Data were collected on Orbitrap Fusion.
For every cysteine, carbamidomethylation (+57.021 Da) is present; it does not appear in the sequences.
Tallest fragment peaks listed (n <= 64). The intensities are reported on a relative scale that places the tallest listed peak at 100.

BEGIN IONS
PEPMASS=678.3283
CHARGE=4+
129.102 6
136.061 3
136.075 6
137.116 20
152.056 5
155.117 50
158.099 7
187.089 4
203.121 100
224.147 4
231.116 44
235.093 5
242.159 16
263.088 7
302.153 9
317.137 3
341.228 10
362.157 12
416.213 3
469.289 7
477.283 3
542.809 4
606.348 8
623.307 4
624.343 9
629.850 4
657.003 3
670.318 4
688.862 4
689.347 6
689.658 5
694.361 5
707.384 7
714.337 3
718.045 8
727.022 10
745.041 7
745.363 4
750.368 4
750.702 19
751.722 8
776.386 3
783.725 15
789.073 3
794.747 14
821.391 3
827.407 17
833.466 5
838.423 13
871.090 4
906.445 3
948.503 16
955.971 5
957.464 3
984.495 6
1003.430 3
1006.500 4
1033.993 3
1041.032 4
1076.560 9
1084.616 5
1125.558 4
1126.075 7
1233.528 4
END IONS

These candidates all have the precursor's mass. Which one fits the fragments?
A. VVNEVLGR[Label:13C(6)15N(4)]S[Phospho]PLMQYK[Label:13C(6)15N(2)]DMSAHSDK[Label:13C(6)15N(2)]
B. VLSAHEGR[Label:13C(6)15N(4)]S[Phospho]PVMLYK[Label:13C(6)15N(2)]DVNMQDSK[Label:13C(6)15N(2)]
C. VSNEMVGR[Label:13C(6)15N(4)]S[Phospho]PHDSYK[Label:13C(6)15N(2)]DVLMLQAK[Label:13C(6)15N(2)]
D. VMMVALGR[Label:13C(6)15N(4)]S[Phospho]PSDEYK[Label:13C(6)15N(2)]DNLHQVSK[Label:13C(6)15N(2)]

The peptide is VMMVALGR[Label:13C(6)15N(4)]S[Phospho]PSDEYK[Label:13C(6)15N(2)]DNLHQVSK[Label:13C(6)15N(2)] (D). Matched b and y fragment ions: 1 for A, 3 for B, 1 for C and 20 for D.

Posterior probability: 95%
Peak labels: 136.075 immonium Y, 137.116 y1-H2O, 203.121 a2, 224.147 y2-H2O, 231.116 b2, 235.093 int MM-CO, 242.159 y2, 263.088 int MM, 302.153 int MVA, 341.228 y3, 362.157 b3, 469.289 y4, 542.809 y9++, 606.348 y5, 624.343 y10++, 670.318 y16+++, 688.862 y11++, 727.022 y18+++, 750.702 y19+++, 783.725 y20+++, 827.407 y21+++, 833.466 y7, 838.423 y14++, 871.090 y22+++, 948.503 y8, 955.971 y16-H3PO4++, 984.495 y17-H3PO4++, 1041.032 y18-H3PO4++, 1076.560 y19-H3PO4++, 1084.616 y9, 1125.558 y19++, 1126.075 y20-H3PO4++